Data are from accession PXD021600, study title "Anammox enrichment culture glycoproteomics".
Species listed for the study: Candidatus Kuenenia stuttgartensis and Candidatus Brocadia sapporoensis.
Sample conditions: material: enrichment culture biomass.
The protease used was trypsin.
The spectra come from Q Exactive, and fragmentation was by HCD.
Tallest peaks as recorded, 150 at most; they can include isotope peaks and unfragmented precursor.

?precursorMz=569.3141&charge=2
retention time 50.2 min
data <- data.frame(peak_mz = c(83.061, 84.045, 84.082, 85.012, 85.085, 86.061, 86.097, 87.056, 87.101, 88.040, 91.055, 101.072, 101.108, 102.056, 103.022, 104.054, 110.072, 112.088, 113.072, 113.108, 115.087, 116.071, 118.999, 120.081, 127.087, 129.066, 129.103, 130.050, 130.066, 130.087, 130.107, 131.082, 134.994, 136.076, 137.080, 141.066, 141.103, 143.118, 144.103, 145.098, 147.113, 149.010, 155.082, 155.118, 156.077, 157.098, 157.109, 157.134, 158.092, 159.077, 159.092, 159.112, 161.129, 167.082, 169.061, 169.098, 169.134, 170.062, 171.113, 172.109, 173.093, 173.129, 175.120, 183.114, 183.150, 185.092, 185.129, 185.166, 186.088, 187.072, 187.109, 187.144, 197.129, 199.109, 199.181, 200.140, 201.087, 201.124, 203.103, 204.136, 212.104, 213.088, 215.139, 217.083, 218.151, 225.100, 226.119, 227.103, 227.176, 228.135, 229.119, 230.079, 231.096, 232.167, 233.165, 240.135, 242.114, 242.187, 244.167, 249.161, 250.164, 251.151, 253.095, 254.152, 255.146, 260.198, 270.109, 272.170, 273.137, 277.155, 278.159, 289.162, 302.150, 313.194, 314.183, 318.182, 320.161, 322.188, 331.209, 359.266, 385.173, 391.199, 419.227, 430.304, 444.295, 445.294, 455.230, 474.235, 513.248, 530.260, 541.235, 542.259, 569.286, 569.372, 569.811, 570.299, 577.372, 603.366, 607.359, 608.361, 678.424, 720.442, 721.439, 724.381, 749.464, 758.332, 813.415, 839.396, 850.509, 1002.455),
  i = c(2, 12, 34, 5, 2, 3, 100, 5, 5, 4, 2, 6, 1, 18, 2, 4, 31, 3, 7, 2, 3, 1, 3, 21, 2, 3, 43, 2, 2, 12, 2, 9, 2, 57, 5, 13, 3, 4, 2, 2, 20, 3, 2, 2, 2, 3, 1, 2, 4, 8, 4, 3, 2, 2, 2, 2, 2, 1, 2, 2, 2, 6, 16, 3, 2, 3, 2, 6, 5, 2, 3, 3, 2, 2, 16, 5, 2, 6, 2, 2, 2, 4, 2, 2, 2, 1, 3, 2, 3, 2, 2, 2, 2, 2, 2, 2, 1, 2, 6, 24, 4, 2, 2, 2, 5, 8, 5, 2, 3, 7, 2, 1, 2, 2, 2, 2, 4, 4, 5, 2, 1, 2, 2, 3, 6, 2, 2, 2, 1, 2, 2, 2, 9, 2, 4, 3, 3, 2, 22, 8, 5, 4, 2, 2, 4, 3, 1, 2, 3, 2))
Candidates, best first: {"GTETATFAVLK": "99%"}
Chemical formula: C51H84N12O17 | Monoisotopic mass: 1136.6077 Da | Error: +5.2 ppm | Intensity explained: 41% | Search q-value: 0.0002 | Measured neutral mass: 1136.614 Da | Order not shown by the fragments: G1-T2
Matched peaks:
  147.11 y_1
  260.20 y_2
  359.27 y_3
  430.30 y_4
  577.37 y_5
  678.42 y_6
  749.46 y_7
  850.51 y_8
  159.08 b_2
  129.10 y_1-H2O
  130.09 y_1-NH3
  242.19 y_2-H2O
  141.07 b_2-H2O
  270.11 b_3-H2O
  131.08 a_2
  302.15 internal ATF-H2O
  318.18 internal FAV
  320.16 internal ATF
  391.20 internal ATFA
  419.23 internal TFAV
  84.05 immonium E-H2O
  84.08 immonium K-NH3
  86.10 immonium L/I
  101.11 immonium K
  102.06 immonium E
  120.08 immonium F
  85.09 immonium K-NH3 isotope
  87.10 immonium L/I isotope